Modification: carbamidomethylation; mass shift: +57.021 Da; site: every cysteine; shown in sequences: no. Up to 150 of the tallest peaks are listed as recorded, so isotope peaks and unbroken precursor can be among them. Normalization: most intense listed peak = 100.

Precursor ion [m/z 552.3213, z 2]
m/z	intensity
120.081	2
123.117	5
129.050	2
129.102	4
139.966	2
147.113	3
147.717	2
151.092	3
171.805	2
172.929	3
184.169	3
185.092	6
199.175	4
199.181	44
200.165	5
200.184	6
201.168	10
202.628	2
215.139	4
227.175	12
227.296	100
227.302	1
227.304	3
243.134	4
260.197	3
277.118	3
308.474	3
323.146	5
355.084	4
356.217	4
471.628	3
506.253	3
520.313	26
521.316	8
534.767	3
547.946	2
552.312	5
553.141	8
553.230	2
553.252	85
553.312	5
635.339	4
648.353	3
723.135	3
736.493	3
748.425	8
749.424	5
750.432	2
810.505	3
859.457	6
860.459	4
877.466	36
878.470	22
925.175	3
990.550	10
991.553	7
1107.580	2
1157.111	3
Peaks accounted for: 129.10: y1-H2O; 147.11: y1; 199.18: a2; 200.18: a2 isotope; 215.14: int. LE-CO; 227.18: b2; 243.13: int. LE; 260.20: y2; 356.22: b3; 520.31: y4; 521.32: y4 isotope; 635.34: y5; 748.43: y6; 749.42: y6 isotope; 750.43: y6 2nd isotope; 859.46: y7-H2O; 860.46: y7-H2O isotope; 877.47: y7; 878.47: y7 isotope; 990.55: y8; 991.55: y8 isotope
Shortlist:
  LLEIDPYLK [0.99]
Calculated mass: 1102.6274 Da | Precursor mass error: +0.6 ppm | Cleavages seen: 7 of 8 | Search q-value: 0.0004 | Protein match: 1,4-alpha-glucan-branching enzyme (GBE1, Q04446) | Protein positions: 31-39 | Order not fixed by the main ion series: P6-Y7

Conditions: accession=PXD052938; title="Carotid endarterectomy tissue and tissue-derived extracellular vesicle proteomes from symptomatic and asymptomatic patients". This one is from Homo sapiens. The proteins had been digested by trypsin. Note that the data were acquired on Orbitrap Exploris 480 with HCD fragmentation.